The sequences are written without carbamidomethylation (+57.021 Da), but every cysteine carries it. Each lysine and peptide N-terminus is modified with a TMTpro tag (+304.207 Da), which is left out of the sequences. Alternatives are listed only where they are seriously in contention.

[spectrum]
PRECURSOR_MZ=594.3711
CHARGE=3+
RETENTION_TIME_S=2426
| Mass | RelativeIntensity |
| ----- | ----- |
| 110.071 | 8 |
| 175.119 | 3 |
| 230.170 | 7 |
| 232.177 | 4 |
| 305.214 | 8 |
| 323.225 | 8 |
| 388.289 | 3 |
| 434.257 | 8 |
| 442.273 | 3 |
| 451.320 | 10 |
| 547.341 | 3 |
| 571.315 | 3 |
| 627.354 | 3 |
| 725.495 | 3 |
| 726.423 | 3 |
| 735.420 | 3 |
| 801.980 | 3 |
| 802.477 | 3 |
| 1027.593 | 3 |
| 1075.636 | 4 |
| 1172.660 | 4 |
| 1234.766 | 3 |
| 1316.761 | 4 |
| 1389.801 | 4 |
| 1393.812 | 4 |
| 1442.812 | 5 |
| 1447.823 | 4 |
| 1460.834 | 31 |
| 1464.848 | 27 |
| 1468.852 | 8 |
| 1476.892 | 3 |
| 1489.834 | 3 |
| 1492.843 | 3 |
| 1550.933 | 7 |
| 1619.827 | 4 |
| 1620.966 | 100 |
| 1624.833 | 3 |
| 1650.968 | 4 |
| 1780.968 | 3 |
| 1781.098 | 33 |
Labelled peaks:
mz,ion
451.320,y1 +K
1234.766,y5
434.257,b1 +E
547.341,b2 +I
735.420,b4 +ST
1781.098,p
305.214,tag ion
Suggested sequence: EISTYKK
Match probability: 90%
PTMs: only the fixed ones
Monoisotopic mass: 1780.0916 Da
Mass error: -0.1 ppm
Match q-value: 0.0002
Source protein: Plexin-B2 (Plxnb2, A6K7K6)
Species: Rattus norvegicus
Neutral mass: 1780.091 Da
Residues whose order the peaks leave open: S3-T4, Y5-K6

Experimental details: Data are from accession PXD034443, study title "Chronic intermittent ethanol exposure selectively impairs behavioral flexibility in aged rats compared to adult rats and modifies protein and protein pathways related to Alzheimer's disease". Organism of origin: Rattus norvegicus. Experimental condition: material: hippocampus; time: aged (70 weeks old at start); tmt mix: ethanol gavage and water gavage rats; fraction: 12. For digestion, trypsin was used. These spectra were measured on Q Exactive HF.